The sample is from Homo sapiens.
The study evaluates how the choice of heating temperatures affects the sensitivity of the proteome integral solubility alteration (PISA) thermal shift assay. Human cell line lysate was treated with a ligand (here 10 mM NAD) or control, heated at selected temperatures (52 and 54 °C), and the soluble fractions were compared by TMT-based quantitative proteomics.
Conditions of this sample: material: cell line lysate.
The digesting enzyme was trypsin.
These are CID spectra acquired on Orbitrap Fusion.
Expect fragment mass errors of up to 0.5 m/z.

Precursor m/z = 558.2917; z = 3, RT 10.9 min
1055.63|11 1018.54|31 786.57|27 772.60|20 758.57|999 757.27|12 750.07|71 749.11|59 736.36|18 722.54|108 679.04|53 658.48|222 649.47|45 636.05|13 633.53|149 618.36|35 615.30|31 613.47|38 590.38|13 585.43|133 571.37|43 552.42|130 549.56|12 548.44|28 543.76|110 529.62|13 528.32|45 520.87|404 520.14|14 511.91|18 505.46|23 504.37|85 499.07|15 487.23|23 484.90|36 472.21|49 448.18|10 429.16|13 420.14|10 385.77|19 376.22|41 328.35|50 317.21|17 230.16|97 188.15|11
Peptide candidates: {"(+229.16)-SMGLPTSDEQK(+229.16) with a sodium ion in place of a proton (+21.982 Da); the site is not settled": "90%"}
From protein: Nuclear migration protein nudC (NUDC, Q9Y266)
Residues: 298-308
Organism: Homo sapiens
Precursor neutral mass: 1671.853 Da
Ion assignments:
376.22 y1+
504.37 y2+
520.87 b8++
528.32 y7++
552.42 precursor-H2O+++
613.47 y9++
615.30 y3-H2O+
618.36 b4+
633.53 y3+
649.47 b10++
679.04 y10++
1055.63 y7+